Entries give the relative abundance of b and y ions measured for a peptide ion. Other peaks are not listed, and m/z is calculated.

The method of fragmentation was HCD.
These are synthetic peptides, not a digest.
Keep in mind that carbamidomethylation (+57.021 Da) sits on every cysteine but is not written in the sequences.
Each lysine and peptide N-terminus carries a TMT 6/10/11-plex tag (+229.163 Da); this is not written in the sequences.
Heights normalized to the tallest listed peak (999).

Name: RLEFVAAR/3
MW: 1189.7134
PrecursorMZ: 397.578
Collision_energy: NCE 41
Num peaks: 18
175.1190 999 y1
193.6393 230 b1^2
246.1561 170 y2
314.7026 649 b3^2
317.1932 669 y3
386.2713 60 b1
388.2368 310 b4^2
416.2616 440 y4
437.7710 170 b5^2
473.2896 100 b6^2
499.3554 20 b2
508.8082 20 b7^2
563.3300 270 y5
628.3979 120 b3
692.3726 130 y6
775.4664 110 b4
805.4567 100 y7
874.5348 40 b5

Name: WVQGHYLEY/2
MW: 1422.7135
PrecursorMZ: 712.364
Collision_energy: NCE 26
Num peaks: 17
311.1237 20 y2
416.2495 20 b1
419.2321 639 b5^2
424.2078 20 y3
500.7637 839 b6^2
515.3179 30 b2
557.3058 519 b7^2
587.2712 30 y4
621.8271 999 b8^2
643.3765 70 b3
700.3979 110 b4
724.3301 20 y5
781.3515 10 y6
837.4569 260 b5
1000.5202 110 b6
1008.4785 10 y8
1113.6042 20 b7

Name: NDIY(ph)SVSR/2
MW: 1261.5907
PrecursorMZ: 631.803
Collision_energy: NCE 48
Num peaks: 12
175.1190 589 y1
262.1510 290 y2
344.2131 200 b1
361.2194 70 y3
448.2514 90 y4
459.2401 999 b2
572.3242 440 b3
691.2811 40 y5
804.3652 120 y6
815.3538 110 b4
902.3858 60 b5
919.3921 20 y7

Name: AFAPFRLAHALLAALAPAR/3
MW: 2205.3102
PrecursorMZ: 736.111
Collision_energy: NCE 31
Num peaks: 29
175.1190 470 y1
301.2073 290 b1
343.2088 180 y3
414.2459 180 y4
448.2757 80 b2
460.2712 490 b6^2
519.3129 280 b3
527.3300 160 y5
552.3318 290 b8^2
598.3671 370 y6
620.8613 360 b9^2
656.3798 440 b10^2
669.4042 569 y7
712.9218 669 b11^2
769.4639 649 b12^2
782.4883 400 y8
804.9824 460 b13^2
840.5010 999 b14^2
844.5096 290 y16^2
880.0281 340 y17^2
895.5724 380 y9
897.0430 579 b15^2
932.5616 729 b16^2
953.5623 619 y18^2
966.6095 330 y10
1016.6065 290 b18^2
1103.6683 240 y11
1174.7054 100 y12
1287.7896 180 y13

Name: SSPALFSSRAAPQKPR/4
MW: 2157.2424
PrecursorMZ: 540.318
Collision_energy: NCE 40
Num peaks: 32
175.1190 629 y1
272.1717 190 y2
317.2022 120 b1
384.9103 30 y8^3
404.2343 480 b2
413.9210 40 y9^3
427.7741 180 y5^2
463.2927 120 y6^2
491.9544 30 y11^3
498.8112 150 y7^2
501.2870 40 b3
553.3282 70 y13^3
572.3242 999 b4
581.8245 90 b9^2
585.6791 350 y14^3
614.6898 280 y15^3
617.3431 100 b10^2
620.3778 350 y9^2
629.7000 280 b14^3
652.8616 140 b11^2
662.0508 200 b15^3
663.8938 110 y10^2
685.4082 519 b5
701.3880 40 b12^2
737.4280 240 y11^2
765.4173 70 b13^2
793.9700 150 y12^2
829.4886 190 y13^2
832.4766 80 b6
854.5410 170 y5
878.0150 300 y14^2
921.5310 160 y15^2

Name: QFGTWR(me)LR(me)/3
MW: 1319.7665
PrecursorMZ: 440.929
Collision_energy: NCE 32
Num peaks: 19
120.0811 490 imm F
189.1346 999 y1
236.6714 30 y3^2
302.2187 509 y2
329.7110 160 y4^2
358.2288 859 b1
380.2348 30 y5^2
408.7456 100 y6^2
472.3354 20 y3
482.2798 380 y7^2
505.2972 300 b2
510.2849 450 b6^2
562.3187 539 b3
566.8269 160 b7^2
658.4147 20 y4
663.3663 480 b4
816.4839 20 y6
849.4457 70 b5
963.5523 20 y7

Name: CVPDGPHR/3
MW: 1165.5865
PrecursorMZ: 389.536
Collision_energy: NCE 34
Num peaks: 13
156.5926 40 y2^2
175.1190 350 y1
205.1190 80 y3^2
233.6297 210 y4^2
312.1779 160 y2
339.6695 140 y6^2
390.2009 999 b1
409.2306 120 y3
466.2521 529 y4
489.2693 360 b2
581.2791 220 y5
678.3318 220 y6
701.3490 100 b4

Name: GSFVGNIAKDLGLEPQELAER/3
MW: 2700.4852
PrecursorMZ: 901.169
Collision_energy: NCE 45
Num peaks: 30
175.1190 819 y1
287.1917 270 b1
304.1616 100 y2
374.2237 569 b2
375.1987 100 y3
488.2827 380 y4
521.2921 799 b3
617.3253 100 y5
620.3605 380 b4
666.9056 90 b9^2
677.3820 370 b5
685.3515 20 y12^2
724.4191 490 b10^2
745.3839 40 y6
780.9611 80 b11^2
791.4249 889 b6
809.4719 290 b12^2
842.4366 999 y7
866.0139 70 b13^2
899.4990 20 y14^2
904.5090 240 b7
930.5352 130 b14^2
971.4792 100 y8
975.5461 170 b8
1043.0908 10 b16^2
1084.5634 60 y9
1141.5848 200 y10
1254.6688 460 y11
1369.6958 90 y12
1797.9908 10 y14

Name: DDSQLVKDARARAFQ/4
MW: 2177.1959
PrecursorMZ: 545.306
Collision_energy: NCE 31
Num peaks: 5
147.0764 10 y1
410.2328 999 y7^2
460.2241 30 b2
573.6669 30 y13^3
680.3796 340 b8^2